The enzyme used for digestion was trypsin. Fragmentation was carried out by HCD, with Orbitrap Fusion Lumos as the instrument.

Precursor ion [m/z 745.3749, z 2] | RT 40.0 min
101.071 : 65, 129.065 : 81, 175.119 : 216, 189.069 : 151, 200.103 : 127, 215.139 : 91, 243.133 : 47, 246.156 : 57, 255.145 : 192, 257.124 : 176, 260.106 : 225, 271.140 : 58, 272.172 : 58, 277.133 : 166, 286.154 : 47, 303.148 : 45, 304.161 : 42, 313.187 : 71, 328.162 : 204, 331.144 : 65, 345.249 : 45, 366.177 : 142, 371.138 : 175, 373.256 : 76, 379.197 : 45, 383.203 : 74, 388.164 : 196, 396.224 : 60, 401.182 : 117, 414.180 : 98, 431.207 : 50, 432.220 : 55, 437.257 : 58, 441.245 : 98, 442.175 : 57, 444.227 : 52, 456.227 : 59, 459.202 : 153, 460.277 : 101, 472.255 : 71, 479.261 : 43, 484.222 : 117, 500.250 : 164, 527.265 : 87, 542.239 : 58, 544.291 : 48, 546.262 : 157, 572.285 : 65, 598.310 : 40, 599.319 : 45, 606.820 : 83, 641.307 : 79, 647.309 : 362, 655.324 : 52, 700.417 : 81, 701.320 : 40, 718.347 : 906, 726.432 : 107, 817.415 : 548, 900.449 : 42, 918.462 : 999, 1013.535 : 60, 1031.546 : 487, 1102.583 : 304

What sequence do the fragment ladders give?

The neutral mass of the precursor (m/z 745.3749, 2+) is 1488.735 Da.

y ions in order from the C-terminus, measured from water plus a proton (19.018):
y1 175.119: +156.101 = R
y2 304.161: +129.042 = E
y3 432.220: +128.059 = Q
y4 546.262: +114.042 = N
y5 647.309: +101.047 = T
y6 718.347: +71.038 = A
y7 817.415: +99.068 = V
y8 918.462: +101.047 = T
y9 1031.546: +113.084 = L/I
y10 1102.583: +71.037 = A
The whole peptide (MH+) lies 387.16 above the last y ion, matching a gap, not read here

The b series is read from the N-terminus and starts from a proton (1.007):
b2 189.069: +188.062 = maybe G + M, or S + T; order not shown
b3 260.106: +71.037 = A
b4 388.164: +128.058 = Q
b5 459.202: +71.038 = A
b6 572.285: +113.083 = L/I

Partial sequence: <gap 188.062>AQALTVATNQER. L is written for L/I.

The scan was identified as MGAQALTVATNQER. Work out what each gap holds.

MG weighs 188.062, for the gap of 188.062.
Its calculated mass is 1488.735 Da, and the precursor gives 1488.735.

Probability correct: 0.99
Identified fragments: 918.462 -> y8, 718.347 -> y6, 817.415 -> y7, 1031.546 -> y9, 647.309 -> y5, 1102.583 -> y10, 260.106 -> b3, 175.119 -> y1, 328.162 -> internal GAQA, 388.164 -> b4, 257.124 -> internal GAQ, 371.138 -> b4-NH3, 546.262 -> y4, 459.202 -> b5, 189.069 -> b2, 200.103 -> internal AQ, 215.139 -> internal LT, 606.820 -> y11-H2O++, 129.065 -> internal GA, 313.187 -> internal QAL, 572.285 -> b6, 101.071 -> immonium Q, 1013.535 -> y9-H2O, 271.140 -> internal AQA, 442.175 -> b5-NH3, 432.220 -> y3, 655.324 -> b7-H2O, 431.207 -> a5, 544.291 -> a6, 304.161 -> y2, 900.449 -> y8-H2O, 701.320 -> y6-NH3